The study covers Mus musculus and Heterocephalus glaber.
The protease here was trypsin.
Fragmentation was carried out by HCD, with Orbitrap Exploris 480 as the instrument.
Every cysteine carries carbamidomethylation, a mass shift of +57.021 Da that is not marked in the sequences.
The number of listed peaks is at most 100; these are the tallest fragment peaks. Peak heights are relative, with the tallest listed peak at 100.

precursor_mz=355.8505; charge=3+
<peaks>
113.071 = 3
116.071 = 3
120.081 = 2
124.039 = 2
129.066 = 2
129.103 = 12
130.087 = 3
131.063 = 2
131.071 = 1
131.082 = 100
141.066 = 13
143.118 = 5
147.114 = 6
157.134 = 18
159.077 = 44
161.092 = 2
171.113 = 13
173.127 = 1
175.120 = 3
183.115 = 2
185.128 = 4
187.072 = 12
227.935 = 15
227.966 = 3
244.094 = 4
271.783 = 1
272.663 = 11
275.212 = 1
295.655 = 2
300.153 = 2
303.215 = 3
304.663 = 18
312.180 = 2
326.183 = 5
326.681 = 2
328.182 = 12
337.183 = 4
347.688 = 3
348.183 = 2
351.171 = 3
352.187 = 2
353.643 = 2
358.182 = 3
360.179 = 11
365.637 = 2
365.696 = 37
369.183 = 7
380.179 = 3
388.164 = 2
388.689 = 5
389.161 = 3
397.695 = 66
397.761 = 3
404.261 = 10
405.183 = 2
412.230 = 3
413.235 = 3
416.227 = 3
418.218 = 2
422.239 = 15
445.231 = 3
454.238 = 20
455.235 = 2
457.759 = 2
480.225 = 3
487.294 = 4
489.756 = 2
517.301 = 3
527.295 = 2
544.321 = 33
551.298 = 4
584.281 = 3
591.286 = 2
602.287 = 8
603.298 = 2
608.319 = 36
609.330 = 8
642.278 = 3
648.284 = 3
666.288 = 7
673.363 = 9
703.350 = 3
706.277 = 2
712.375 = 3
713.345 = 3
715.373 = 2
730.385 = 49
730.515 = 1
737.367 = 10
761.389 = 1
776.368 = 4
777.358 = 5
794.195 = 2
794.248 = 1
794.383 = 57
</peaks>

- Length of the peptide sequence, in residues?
  10 amino acid residues.

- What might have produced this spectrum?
  SAIGEGM(+15.99)TRK
Assignment confidence: 99%

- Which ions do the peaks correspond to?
  y1-H2O 129.10
y1-NH3 130.09
a2 131.08
b2-H2O 141.07
int IG-CO 143.12
y1 147.11
int AI-CO 157.13
b2 159.08
int IG 171.11
int AI 185.13
int GE 187.07
int GEG 244.09
y5-CH4SO^2 272.66
y5-H2O^2 295.66
int IGE 300.15
y2 303.22
y5^2 304.66
y6-CH4SO^2 337.18
y6-H2O^2 360.18
y7-CH4SO^2 365.70
y6^2 369.18
y7-H2O^2 388.69
y7^2 397.70
y3 404.26
y8-CH4SO^2 422.24
y8-H2O^2 445.23
y8^2 454.24
y9-CH4SO^2 457.76
y9^2 489.76
y5-CH4SO 544.32
y4 551.30
y5 608.32
y6-CH4SO 673.36
y7-CH4SO 730.39
y6 737.37
y7-H2O 776.37
y7-NH3 777.36
y7 794.38

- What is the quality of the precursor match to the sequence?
  m/z (calc) = 355.8501; error = +1.1 ppm.

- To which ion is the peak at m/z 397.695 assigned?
  Peak at m/z 397.695, assigned y7^2: the last 7 residues (GEGMTRK), charge 2+.

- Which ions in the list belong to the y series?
  y1, y2, y3, y4, y5, y6, y7, y8 and y9.